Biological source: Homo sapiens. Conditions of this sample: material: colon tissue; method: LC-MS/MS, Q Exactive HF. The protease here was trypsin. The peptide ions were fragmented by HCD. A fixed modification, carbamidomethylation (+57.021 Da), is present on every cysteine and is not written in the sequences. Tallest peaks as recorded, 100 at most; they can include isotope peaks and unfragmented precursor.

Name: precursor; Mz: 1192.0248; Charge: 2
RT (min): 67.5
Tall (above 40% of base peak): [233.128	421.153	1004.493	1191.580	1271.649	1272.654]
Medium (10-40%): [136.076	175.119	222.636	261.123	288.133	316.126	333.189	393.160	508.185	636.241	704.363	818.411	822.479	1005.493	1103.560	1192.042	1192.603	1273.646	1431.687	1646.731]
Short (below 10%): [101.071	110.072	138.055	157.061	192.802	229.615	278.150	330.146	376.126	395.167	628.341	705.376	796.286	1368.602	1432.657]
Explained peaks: 175.119 y1, 333.189 y3, 704.363 y8, 818.411 y9, 1004.493 y10, 1103.560 y11, 1271.649 y13, 1431.687 y14, 316.126 b2, 395.167 b3-H2O, 288.133 a2, 233.128 internal-PY-CO, 261.123 internal-PY, 376.126 internal-CSQ, 421.153 internal-PYC, 508.185 internal-PYCS, 636.241 internal-PYCSQ, 101.071 immonium Q, 136.076 immonium Y, 1005.493 y10 isotope, 1272.654 y13 isotope
Proposed sequence: EWPYCSQCPAVWNGSGAVSAR selected as M+1 90%
Monoisotopic mass: 2381.0317 Da
Share of listed intensity explained: 69%
Bond coverage: 9 of 20
Species: Homo sapiens
Observed mass: 2382.035 Da (M+1 peak)
Residues whose order the peaks leave open: E1-W2, P3-Q7, P9-A10, G14-V18, S19-A20